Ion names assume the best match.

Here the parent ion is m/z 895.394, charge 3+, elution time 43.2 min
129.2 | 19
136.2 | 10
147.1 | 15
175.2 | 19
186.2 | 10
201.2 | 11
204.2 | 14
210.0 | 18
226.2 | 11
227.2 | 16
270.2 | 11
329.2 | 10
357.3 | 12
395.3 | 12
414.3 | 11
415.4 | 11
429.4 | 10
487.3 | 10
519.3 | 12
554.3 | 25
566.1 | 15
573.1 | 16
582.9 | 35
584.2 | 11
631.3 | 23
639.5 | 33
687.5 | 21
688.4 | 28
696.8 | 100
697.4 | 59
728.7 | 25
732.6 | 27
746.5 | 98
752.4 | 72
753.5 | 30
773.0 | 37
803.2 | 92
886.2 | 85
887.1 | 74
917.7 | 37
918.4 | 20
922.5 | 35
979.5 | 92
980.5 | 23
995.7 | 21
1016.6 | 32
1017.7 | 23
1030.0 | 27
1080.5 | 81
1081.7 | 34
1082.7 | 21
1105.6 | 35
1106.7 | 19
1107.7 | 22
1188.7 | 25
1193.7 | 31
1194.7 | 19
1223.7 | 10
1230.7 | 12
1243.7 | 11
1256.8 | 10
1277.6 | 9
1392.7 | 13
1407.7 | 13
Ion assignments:
  175.2 y1
  752.4 y6
  979.5 y9
  1080.5 y10
  1193.7 y11
  1407.7 y13
  1105.6 y21 2+
  201.2 b2
  554.3 b10 2+
  582.9 b11 2+
  1277.6 b12
  639.5 b12 2+
  1392.7 b13
  696.8 b13 2+
  746.5 b14 2+
  803.2 b15 2+
  917.7 b18 2+
  995.7 b20 2+
  922.5 y8 or b8
  753.5 y6 isotope
  980.5 y9 isotope
  1081.7 y10 isotope
  1194.7 y11 isotope
Proposed sequence: AEHHTEGC[Carbamidomethyl]NAGIDVITGAVGDM[Oxidation]EER
ID confidence: firm
Other contenders: none in contention
Theoretical neutral mass: 2683.1602 Da; Organism: Arabidopsis thaliana; Order not shown by the fragments: A1-E2, T5-A10, G17-A18, D21-E24

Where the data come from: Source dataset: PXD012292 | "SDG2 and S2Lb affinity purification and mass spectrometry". This one is from Arabidopsis thaliana. Affinity purification-mass spectrometry was used to identify proteins interacting with the Arabidopsis histone H3K4 methyltransferase SDG2 and the COMPASS-like subunit S2Lb. Immunoprecipitates from myc-SDG2 and S2Lb-GFP expressing seedlings were compared with wild-type seedling controls across biological replicates. Sample details: material: seedlings; time: 10 days old. Protease used: trypsin. The mass spectrometer was Orbitrap Fusion. MS2 resolution: low (0.5 m/z tolerance).